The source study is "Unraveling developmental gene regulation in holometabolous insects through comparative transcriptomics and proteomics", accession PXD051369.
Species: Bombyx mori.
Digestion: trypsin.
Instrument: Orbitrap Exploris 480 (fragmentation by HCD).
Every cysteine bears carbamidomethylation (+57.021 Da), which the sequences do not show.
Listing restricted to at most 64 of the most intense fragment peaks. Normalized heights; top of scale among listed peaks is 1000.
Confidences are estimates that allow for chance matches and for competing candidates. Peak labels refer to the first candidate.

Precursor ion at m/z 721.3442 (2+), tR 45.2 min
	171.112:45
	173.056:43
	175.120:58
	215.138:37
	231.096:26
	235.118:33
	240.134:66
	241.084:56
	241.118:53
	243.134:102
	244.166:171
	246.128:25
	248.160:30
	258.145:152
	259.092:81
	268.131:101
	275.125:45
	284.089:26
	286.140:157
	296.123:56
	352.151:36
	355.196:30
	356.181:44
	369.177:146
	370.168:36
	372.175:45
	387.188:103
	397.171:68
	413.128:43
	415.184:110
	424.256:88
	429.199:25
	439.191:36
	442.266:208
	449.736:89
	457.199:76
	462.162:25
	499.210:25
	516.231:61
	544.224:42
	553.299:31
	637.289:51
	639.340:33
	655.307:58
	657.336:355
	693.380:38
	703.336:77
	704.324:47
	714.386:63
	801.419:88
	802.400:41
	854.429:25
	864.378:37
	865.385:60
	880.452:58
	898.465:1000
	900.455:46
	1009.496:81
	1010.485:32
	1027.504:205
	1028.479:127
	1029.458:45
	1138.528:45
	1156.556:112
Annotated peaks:
* 898.465 = y9
* 442.266 = y4
* 1027.504 = y10
* 244.166 = y2
* 286.140 = b3
* 258.145 = a3
* 1156.556 = y11
* 415.184 = b4
* 387.188 = a4
* 243.134 = internal LE
* 268.131 = b3-H2O
* 449.736 = y9^2
* 801.419 = y8
* 424.256 = y4-H2O
* 1009.496 = y10-H2O
* 259.092 = internal EE
* 397.171 = b4-H2O
* 714.386 = y7
* 516.231 = a5
* 880.452 = y9-H2O
* 241.084 = internal EE-H2O
* 1138.528 = y11-H2O
* 171.112 = internal GL
* 372.175 = internal LEE
* 173.056 = b2
* 544.224 = b5
* 215.138 = internal LE-CO
* 639.340 = y6-H2O
* 1010.485 = y10-NH3
* 553.299 = y5-NH3
* 231.096 = internal EE-CO
* 429.199 = internal GLEE
Sequence: N[Deamidated]GLEEPSGSQPTPK, probability 0.98
Formula: C60H96N16O25; Calculated mass: 1440.6733 Da; Precursor mass error: +0.4 ppm; Intensity explained: 65%; Bond coverage: 8 of 13; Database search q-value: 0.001; Source protein: Similar to amino acid transporter (os, G1UH29)